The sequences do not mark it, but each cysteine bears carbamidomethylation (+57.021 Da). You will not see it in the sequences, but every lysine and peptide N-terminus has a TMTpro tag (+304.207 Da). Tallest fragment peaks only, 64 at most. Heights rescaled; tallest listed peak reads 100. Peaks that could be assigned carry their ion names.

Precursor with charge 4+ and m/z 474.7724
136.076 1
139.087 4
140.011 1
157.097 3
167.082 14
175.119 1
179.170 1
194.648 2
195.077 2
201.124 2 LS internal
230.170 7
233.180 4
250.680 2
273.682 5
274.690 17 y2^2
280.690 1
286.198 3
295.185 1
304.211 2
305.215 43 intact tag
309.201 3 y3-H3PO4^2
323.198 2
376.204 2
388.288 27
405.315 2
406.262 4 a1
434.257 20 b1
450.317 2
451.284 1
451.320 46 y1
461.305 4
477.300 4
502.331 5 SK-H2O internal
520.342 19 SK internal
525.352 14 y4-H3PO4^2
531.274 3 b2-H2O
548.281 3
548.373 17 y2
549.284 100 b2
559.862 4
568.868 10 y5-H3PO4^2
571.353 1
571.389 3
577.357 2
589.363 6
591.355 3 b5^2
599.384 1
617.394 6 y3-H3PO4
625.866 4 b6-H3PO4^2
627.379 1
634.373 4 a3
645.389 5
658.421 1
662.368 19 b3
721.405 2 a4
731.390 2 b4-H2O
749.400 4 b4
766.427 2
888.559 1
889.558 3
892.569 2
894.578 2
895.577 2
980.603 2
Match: EDLSKS[+79.9663]PK (near certain)
Modified residues: phosphorylation on S6 | Chemical formula: C62[13C]21H142N13[15N]6O27P | Calculated mass: 1895.0587 Da | Precursor error: +1.0 ppm | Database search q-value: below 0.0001 | From protein: Rho guanine nucleotide exchange factor 7 (ARHGEF7, Q14155) | Organism: Homo sapiens | Precursor neutral mass: 1895.060 Da | Residues whose order the peaks leave open: none

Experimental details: Source species: Homo sapiens. Sample conditions: material: cortical organoids. Digest: trypsin. Fragmentation: HCD; instrument: Orbitrap Fusion Lumos.